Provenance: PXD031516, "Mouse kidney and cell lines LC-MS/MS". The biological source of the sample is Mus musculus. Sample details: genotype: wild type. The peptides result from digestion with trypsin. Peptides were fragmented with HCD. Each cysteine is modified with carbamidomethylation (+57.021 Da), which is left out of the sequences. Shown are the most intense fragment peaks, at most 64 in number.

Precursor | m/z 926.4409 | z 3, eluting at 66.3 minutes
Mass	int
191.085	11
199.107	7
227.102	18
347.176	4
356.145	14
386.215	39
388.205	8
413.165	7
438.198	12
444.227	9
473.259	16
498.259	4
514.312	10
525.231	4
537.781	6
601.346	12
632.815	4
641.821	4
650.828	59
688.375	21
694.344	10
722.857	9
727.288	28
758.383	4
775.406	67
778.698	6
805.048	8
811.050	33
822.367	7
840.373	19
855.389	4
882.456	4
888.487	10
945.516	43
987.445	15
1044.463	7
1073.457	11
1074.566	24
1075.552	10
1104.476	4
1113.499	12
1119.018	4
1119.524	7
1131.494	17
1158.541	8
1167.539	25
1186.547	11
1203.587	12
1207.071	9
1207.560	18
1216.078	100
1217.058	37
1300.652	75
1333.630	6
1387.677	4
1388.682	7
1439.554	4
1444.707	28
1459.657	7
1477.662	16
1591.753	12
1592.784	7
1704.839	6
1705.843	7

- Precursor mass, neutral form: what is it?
  First m/z − 1.00728, then × 3: 2776.301 Da.

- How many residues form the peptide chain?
  Its length is 27 residues.

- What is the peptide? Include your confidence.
  SMKPPGGESSDLFGSPEEGISSSKPNR, very strong

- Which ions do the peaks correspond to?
  y3 386.215
y4 514.312
y5 601.346
y6 688.375
y7 775.406
y7 2+ 388.205
y8 888.487
y9 945.516
y9 2+ 473.259
y10 1074.566
y10 2+ 537.781
y11 1203.587
y12 1300.652
y12 2+ 650.828
y13 1387.677
y13 2+ 694.344
y14 1444.707
y14 2+ 722.857
y15 1591.753
y16 1704.839
y22 2+ 1119.018
y23 2+ 1167.539
y24 2+ 1216.078
y24 3+ 811.050
b3 347.176
b4 444.227
b11 1073.457
b12 1186.547
b13 1333.630
b15 1477.662
y7-NH3 758.383
y12-H2O 2+ 641.821
y23-H2O 2+ 1158.541
y24-H2O 2+ 1207.071
y24-NH3 2+ 1207.560
b15-H2O 1459.657
a2 191.085
internal PE-CO 199.107
internal PE 227.102
internal PEE 356.145
internal PEEG 413.165
internal PPGGE 438.198
internal PPGGES 525.231
y22 2+ isotope 1119.524
y16 isotope 1705.843